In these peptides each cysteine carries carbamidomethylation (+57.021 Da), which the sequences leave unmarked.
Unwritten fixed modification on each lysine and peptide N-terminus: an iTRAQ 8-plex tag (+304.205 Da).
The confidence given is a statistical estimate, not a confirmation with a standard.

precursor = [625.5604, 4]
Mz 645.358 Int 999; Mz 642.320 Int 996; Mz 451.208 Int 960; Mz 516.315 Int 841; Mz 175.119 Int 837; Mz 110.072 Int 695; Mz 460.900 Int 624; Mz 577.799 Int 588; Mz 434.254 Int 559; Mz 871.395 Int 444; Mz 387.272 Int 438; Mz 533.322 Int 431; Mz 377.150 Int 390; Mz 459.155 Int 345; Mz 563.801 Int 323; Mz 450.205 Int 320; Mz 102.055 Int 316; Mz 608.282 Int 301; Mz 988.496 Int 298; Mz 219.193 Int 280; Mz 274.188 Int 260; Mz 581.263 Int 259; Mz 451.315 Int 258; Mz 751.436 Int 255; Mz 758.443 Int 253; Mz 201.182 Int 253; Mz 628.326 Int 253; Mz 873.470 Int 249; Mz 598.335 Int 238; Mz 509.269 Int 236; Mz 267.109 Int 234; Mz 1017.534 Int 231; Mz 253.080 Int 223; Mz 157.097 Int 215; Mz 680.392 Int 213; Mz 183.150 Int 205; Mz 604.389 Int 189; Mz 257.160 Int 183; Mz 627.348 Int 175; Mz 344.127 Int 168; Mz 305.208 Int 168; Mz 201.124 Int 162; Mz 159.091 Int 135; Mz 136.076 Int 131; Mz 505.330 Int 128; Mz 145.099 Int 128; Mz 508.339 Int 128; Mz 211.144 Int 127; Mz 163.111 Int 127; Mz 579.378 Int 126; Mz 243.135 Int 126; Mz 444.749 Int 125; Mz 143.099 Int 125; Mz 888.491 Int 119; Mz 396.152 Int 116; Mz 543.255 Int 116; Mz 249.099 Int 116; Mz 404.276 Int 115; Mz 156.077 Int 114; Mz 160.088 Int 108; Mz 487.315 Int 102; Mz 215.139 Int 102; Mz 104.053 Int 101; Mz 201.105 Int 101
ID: EVFAHEHEPMDDLEEIVR
ID confidence: secure
Other possibilities: none
Modified residues: only the fixed ones; Formula: C102[13C]7H167N28[15N]O36S; Calculated mass: 2498.2054 Da; Explained intensity: 67%; Bond coverage: 17 of 17; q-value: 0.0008; Protein's organism: Penaeus vannamei; Order not fixed by the main ion series: none
Peaks accounted for:
102.06,imm. E
104.05,imm. M
110.07,imm. H
175.12,y1+
215.14,int. LE-CO
243.14,int. LE
249.10,int. HE-H2O
257.16,y2-NH3+
267.11,int. HE
274.19,y2+
344.13,int. PMD
387.27,y3+
396.15,int. EHE
434.25,b1+
444.75,b5++
459.16,int. PMDD
460.90,b9+++
505.33,a2+
509.27,b6++
516.32,y4+
533.32,b2+
577.80,b7++
581.26,b12+++
627.35,y5-H2O+
628.33,y5-NH3+
642.32,b8++
645.36,y5+
680.39,b3+
751.44,b4+
758.44,y6+
871.40,b12++
873.47,y7+
888.49,b5+
988.50,y8+
1017.53,b6+

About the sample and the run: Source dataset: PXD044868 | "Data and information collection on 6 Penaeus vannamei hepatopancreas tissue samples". The origin of the sample is Penaeus vannamei. Sample conditions: material: hepatopancreas; treatment: white spot syndrome virus infection; time: 12 h post infection. The sample was digested using trypsin. Which instrument? Q Exactive HF.